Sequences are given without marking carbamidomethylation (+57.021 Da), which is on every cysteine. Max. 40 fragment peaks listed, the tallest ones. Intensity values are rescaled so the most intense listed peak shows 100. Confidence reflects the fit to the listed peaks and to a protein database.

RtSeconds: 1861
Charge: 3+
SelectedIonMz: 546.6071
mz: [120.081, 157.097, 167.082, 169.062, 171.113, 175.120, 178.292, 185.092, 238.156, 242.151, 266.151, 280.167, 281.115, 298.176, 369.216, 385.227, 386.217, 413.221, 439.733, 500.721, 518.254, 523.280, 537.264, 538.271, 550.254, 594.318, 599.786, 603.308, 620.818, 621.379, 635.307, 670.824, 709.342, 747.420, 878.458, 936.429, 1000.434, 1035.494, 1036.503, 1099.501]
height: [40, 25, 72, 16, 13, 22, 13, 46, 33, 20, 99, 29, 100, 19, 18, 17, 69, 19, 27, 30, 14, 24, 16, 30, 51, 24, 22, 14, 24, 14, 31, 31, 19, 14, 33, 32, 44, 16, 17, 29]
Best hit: PSIAAVVGSM[+15.9949]DAHPNR
Probability correct: 0.99
Monoisotopic mass: 1636.7991 Da
Intensity explained: 57%
Backbone bonds with an ion: 11 of 15
Organism: Homo sapiens
Precursor neutral mass: 1636.799 Da
Peak identities: y1 = 175.120 | y3 = 386.217 | y4 = 523.280 | y5 = 594.318 | y6 = 709.342 | y9 = 1000.434 | y9(2+) = 500.721 | y10 = 1099.501 | y10(2+) = 550.254 | y11(2+) = 599.786 | y12(2+) = 635.307 | y13(2+) = 670.824 | b2 = 185.092 | b3 = 298.176 | b4 = 369.216 | y9-64 = 936.429 | y10-64(2+) = 518.254 | y12-64(2+) = 603.308 | b2-18 = 167.082 | b3-18 = 280.167 | a2 = 157.097 | int. AV = 171.113 | int. AAV = 242.151

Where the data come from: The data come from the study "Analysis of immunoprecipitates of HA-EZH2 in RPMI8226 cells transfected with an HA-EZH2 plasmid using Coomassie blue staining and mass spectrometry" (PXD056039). The sample derives from Homo sapiens. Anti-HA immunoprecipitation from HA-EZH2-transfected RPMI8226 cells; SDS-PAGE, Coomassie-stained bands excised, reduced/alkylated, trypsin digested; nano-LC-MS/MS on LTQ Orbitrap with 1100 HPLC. The sample: strain: RPMI8226; material: myeloma cell line immunoprecipitate; genotype: transfected with HA-EZH2 plasmid; treatment: anti-HA immunoprecipitation (bait HA-EZH2); extract: anti-HA immunoprecipitate, SDS-PAGE gel band, trypsin digest. Proteins were digested with trypsin. Fragmentation by HCD; spectra measured on LTQ Orbitrap.